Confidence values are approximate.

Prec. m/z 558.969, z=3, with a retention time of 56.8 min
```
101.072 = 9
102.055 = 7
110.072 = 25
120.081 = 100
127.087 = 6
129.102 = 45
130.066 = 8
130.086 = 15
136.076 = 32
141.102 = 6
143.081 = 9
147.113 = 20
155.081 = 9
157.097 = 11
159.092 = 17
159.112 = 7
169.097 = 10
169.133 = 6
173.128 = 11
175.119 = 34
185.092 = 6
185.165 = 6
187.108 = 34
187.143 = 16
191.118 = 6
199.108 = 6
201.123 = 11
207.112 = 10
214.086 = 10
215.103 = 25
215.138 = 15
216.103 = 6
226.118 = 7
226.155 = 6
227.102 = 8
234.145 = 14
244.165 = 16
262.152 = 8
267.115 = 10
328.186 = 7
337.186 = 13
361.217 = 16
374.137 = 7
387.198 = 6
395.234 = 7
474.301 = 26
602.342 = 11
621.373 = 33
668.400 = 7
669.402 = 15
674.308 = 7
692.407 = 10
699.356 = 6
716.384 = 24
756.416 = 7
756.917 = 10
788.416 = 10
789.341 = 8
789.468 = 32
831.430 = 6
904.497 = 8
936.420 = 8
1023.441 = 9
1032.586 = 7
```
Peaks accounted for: 102.06 (immonium E), 120.08 (immonium F), 129.10 (a2), 157.10 (b2), 175.12 (y1), 226.16 (a3), 262.15 (y2), 361.22 (y3), 374.14 (internal PEM(ox)), 395.23 (y7²⁺), 474.30 (y4), 621.37 (y5), 692.41 (y6), 756.42 (y14-CH4SO²⁺), 756.92 (y14-CH4SO²⁺ M+1), 788.42 (y14²⁺), 789.47 (y7), 904.50 (y8), 1032.59 (y9)
ID: VGPEM(ox)IKDPAFLVSR (99%)
Modified residues: oxidation on M5
Chemical formula: C75H123N19O22S
Calculated mass: 1673.8811 Da
Explained intensity: 42%
Backbone bonds with an ion: 11 of 14
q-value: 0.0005
Residues whose order the peaks leave open: P3-I6

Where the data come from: Source organism: Drosophila melanogaster. Proteins were proteolysed with trypsin. Mass spectrometer: Q Exactive. Fragmentation method: HCD.